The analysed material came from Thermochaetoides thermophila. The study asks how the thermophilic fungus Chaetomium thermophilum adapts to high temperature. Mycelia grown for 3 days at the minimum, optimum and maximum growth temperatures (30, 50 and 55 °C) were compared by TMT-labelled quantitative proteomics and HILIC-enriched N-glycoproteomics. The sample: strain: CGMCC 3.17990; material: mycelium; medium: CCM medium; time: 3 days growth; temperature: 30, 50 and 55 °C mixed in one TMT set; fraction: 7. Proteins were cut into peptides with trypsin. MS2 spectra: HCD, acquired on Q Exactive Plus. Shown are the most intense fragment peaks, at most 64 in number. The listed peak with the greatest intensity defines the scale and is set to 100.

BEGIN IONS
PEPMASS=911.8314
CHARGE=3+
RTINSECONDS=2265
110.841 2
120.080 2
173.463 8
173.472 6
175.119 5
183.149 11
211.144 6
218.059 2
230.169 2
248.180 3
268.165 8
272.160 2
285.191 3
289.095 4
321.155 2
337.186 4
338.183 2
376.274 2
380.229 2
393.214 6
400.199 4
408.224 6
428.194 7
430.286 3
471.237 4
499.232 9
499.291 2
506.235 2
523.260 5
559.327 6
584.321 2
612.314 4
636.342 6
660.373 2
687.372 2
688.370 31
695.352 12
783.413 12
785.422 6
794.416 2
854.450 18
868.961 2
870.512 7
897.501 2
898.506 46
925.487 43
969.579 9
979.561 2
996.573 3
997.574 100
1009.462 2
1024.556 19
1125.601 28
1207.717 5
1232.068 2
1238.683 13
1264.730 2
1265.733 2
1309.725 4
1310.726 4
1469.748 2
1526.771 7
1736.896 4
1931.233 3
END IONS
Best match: (tmt)-SLEEPLVPIGC(cam)ALTVAAFINAYR, 0.99
PTMs: a TMT 6/10/11-plex tag on the N-terminus and carbamidomethylation on C11
Monoisotopic mass: 2732.4774 Da
Mass error: -1.8 ppm
Share of listed intensity explained: 85%
Bond coverage: 19 of 22
Species: Chaetomium thermophilum
Interpreted peaks: 120.080 immonium F, 175.119 y1+, 183.149 internal PL-CO, 211.144 internal PL, 218.059 internal GC(cam), 230.169 intact tag, 268.165 internal PIG, 272.160 internal TVA, 289.095 internal GC(cam)A, 321.155 y2-NH3+, 338.183 y2+, 428.194 internal PIGC(cam), 430.286 b2+, 499.232 internal PIGC(cam)A, 506.235 y4-NH3+, 523.260 y4+, 559.327 b3+, 612.314 internal PIGC(cam)AL, 636.342 y5+, 660.373 a4+, 688.370 b4+, 783.413 y6+, 785.422 b5+, 854.450 y7+, 868.961 y16++, 870.512 a6+, 898.506 b6+, 925.487 y8+, 969.579 a7+, 979.561 b7-H2O+, 997.574 b7+, 1024.556 y9+, 1125.601 y10+, 1207.717 b9+, 1238.683 y11+, 1264.730 b10+, 1265.733 b10+ isotope, 1309.725 y12+, 1310.726 y12+ isotope, 1469.748 y13+, 1526.771 y14+, 1736.896 y16+